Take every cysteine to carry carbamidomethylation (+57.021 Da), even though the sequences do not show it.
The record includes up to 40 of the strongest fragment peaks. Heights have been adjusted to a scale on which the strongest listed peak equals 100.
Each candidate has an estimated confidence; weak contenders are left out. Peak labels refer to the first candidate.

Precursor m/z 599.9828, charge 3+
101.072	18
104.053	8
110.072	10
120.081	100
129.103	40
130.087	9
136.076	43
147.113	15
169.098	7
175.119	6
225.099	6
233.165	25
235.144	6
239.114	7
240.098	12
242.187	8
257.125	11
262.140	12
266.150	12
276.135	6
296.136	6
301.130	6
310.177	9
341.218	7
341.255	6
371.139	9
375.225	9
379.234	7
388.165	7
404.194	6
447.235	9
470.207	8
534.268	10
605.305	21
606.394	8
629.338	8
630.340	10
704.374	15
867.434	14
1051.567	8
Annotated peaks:
147.11,y1 +K
310.18,y2 +Y
447.24,y3 +H
534.27,y4 +S
605.31,y5 +A
704.37,y6 +V
867.43,y7 +Y
1051.57,y9 +AL
129.10,y1-H2O
130.09,y1-NH3
233.17,a2
225.10,internal-SH
257.13,internal-QQ
296.14,internal-ASH
301.13,internal-HY
388.17,internal-QQM
101.07,Imm-Q
104.05,Imm-M
110.07,Imm-H
120.08,Imm-F
136.08,Imm-Y
Putative peptide: FLQQMVALYVASHYK (confident)
Calculated monoisotopic mass: 1796.9284 Da; Bond coverage: 8 of 14; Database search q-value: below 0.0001; Protein match: RNA cytidine acetyltransferase (NAT10, V5ILM7); Residues: 535-549; Residues the ladder does not order: F1-V6, A7-L8

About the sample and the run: In terms of species, the sample is from Neurospora crassa. The study asks how Neurospora crassa changes protein phosphorylation in the first minutes after sensing plant cell wall-related sugars. Sucrose-grown wild-type mycelium was starved briefly, then shifted for 2 min to D-galacturonic acid plus L-rhamnose, D-glucose, D-xylose, cellobiose or glucomannodextrins, or kept for 1 h without carbon, with 4 biological replicates. Global proteome and IMAC-enriched phosphoproteome were measured label-free. The sample: strain: FGSC 2489; genotype: wild type; medium: Vogel's salts, pre-grown on 2% sucrose; treatment: D-galacturonic acid + L-rhamnose; dose: 1 mM each; time: 2 minute. The digesting enzyme was trypsin. These spectra were measured on Q Exactive.